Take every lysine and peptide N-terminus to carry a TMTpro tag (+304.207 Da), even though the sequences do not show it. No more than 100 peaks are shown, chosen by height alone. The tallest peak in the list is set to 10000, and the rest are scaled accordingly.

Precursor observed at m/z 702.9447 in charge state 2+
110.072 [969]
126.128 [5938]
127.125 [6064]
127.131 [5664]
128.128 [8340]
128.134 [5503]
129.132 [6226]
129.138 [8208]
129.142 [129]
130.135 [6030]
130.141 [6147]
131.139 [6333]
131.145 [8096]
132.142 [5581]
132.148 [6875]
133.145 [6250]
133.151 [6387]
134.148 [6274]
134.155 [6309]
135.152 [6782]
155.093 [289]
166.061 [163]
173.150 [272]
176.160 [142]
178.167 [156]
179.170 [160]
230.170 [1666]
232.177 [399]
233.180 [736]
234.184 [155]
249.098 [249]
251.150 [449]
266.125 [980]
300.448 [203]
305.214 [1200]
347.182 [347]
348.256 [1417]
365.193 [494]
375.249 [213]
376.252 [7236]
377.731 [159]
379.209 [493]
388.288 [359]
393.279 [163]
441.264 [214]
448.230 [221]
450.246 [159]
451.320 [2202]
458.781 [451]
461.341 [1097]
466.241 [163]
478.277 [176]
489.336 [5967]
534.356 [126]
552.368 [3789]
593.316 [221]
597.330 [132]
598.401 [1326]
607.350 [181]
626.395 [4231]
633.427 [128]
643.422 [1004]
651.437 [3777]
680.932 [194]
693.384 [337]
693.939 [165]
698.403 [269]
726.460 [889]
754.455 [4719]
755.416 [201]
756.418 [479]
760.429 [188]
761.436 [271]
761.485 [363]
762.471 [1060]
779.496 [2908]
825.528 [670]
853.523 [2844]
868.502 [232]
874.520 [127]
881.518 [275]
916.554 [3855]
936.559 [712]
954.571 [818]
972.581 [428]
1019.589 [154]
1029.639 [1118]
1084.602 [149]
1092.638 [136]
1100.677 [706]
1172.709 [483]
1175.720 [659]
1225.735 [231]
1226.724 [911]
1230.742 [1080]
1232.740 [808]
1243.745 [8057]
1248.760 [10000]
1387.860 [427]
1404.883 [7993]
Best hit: AIHQVTK (confidence 99%)
Mods: only the fixed ones | Formula: C51[13C]14H111N13[15N]4O16 | Theoretical neutral mass: 1403.8746 Da | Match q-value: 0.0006 | Organism: Homo sapiens | Neutral mass: 1403.875 Da | Cleavage: one end was not made by the enzyme
What each peak is: immonium H (110.072), tag reporter (126.128), tag reporter (127.125), tag reporter (127.131), tag reporter (128.128), tag reporter (128.134), tag reporter (129.132), tag reporter (129.138), tag reporter (129.142), tag reporter (130.135), tag reporter (130.141), tag reporter (131.139), tag reporter (131.145), tag reporter (132.142), tag reporter (132.148), tag reporter (133.145), tag reporter (133.151), tag reporter (134.148), tag reporter (134.155), tag reporter (135.152), int IH (251.150), int HQ (266.125), whole tag (305.214), a(1)+ (348.256), int HQV (365.193), b(1)+ (376.252), b(4)++ (377.731), int IHQ (379.209), y(1)+ (451.320), y(5)++ (458.781), a(2)+ (461.341), int HQVT (466.241), int IHQV (478.277), b(2)+ (489.336), y(2)-H2O+ (534.356), y(2)+ (552.368), a(3)+ (598.401), b(3)+ (626.395), y(3)-H2O+ (633.427), y(3)+ (651.437), p-H2O++ (693.939), a(4)+ (726.460), b(4)+ (754.455), y(4)-H2O+ (761.485), y(4)-NH3+ (762.471), y(4)+ (779.496), a(5)+ (825.528), b(5)+ (853.523), y(5)+ (916.554), b(6)-H2O+ (936.559), b(6)+ (954.571), y(6)+ (1029.639), p+ (1404.883)

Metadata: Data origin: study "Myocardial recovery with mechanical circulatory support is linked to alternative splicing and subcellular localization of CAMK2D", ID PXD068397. In terms of species, the sample is from Homo sapiens. Heart tissue reduced/alkylated (TCEP, chloroacetamide), SP3 Lys-C/trypsin digestion, TiO2 then Fe-NTA phosphopeptide enrichment, TMTpro labelling, high-pH reversed-phase fractionation into 12 fractions, nanoLC C18 on Q Exactive HF-X, DDA top15 HCD. Proteins were digested with trypsin. Instrument used: Q Exactive HF-X. The peak lists were processed by MaxQuant, which moves fragments of known charge to their 1+ m/z.